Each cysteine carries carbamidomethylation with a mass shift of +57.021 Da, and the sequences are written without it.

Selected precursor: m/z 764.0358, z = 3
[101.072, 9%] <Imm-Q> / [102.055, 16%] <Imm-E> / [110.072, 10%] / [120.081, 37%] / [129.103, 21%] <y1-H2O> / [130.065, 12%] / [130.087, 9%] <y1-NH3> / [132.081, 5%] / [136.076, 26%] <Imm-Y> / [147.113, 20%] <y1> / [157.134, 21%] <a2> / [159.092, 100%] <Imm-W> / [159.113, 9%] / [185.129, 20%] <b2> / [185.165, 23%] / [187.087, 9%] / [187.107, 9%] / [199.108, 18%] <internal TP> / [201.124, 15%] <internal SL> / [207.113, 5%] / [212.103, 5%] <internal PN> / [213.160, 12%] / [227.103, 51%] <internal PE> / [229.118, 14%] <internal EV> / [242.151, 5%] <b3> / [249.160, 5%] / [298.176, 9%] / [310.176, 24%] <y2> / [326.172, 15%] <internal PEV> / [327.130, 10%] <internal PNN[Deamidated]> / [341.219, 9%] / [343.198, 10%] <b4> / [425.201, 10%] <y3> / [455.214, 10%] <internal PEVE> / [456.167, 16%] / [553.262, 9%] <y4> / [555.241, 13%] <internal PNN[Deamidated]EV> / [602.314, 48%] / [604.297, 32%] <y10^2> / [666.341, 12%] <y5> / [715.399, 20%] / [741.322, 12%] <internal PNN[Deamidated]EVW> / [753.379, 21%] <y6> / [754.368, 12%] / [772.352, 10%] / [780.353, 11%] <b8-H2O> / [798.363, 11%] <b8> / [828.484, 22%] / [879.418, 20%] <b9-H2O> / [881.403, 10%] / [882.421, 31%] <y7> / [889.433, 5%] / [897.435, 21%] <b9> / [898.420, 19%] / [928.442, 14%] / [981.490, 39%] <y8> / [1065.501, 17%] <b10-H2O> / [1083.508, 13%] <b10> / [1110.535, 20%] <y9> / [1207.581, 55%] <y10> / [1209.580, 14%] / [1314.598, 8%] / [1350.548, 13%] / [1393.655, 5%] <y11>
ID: ALGTPNN[Deamidated]EVWPEVESLQDYK
Match confidence: low
Other contenders: ALGTPN[Deamidated]NEVWPEVESLQDYK - low
The doubt is over which residue is modified.
From protein: Cyclin-dependent kinase 1 (CDK1, P06493); Neutral mass: 2289.086 Da

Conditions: Source species: Homo sapiens. Digestion of the proteins employed trypsin. The experiment used HCD for fragmentation.